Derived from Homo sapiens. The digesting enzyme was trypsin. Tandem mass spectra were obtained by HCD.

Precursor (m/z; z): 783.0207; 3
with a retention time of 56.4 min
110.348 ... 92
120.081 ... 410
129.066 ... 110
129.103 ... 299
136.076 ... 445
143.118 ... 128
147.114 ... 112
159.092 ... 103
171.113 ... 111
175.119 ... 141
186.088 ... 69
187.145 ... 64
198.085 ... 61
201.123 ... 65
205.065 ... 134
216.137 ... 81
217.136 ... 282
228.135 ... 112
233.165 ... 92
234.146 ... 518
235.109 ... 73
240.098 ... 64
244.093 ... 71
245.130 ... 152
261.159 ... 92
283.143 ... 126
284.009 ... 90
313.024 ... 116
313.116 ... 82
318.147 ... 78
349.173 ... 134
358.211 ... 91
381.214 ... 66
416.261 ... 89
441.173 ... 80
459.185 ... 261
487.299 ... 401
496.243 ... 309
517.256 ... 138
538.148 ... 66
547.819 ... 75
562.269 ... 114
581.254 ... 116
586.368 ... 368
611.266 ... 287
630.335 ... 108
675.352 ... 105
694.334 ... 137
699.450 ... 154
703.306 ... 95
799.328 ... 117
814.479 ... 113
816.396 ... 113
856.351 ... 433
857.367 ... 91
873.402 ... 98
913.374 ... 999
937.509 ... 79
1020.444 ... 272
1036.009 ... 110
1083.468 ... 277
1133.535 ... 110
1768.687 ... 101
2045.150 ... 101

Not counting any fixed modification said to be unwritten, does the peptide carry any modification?
Yes. Reportable: oxidation on M10.

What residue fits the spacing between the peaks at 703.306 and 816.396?
Gap of 113.090 observed, consistent with residue mass 113.084 for leucine or isoleucine (L/I).

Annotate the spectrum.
{"imm(F)": 120.08, "b2": 129.07, "y1-H2O": 129.10, "int LG-CO": 143.12, "y1": 147.11, "int LG": 171.11, "int GQ": 186.09, "int GM[+15.9949]": 205.07, "y2-H2O": 216.14, "int PF-CO": 217.14, "int GLG": 228.14, "int FL-CO": 233.17, "y2": 234.15, "b3-NH3": 240.10, "int PF": 245.13, "int FL": 261.16, "int LGM[+15.9949]": 318.15, "y3": 349.17, "int PFL": 358.21, "b5-H2O": 441.17, "b5": 459.19, "y4": 496.24, "int PFLGM[+15.9949]": 562.27, "y5": 611.27, "int PFLGM[+15.9949]I": 675.35, "b7": 703.31, "y7": 799.33, "b8": 816.40, "y8": 856.35, "b9": 873.40, "y9": 913.37, "b10": 1020.44, "y11": 1083.47, "b11": 1133.54}

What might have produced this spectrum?
#1 AGQSDPFLGM[+15.9949]IMGLGGGMDFDSK	98%

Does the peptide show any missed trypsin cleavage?
Zero.

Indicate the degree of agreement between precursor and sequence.
Calc. m/z 783.0183, error +3.1 ppm.

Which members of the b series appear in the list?
b2, b5, b7, b8, b9, b10 and b11.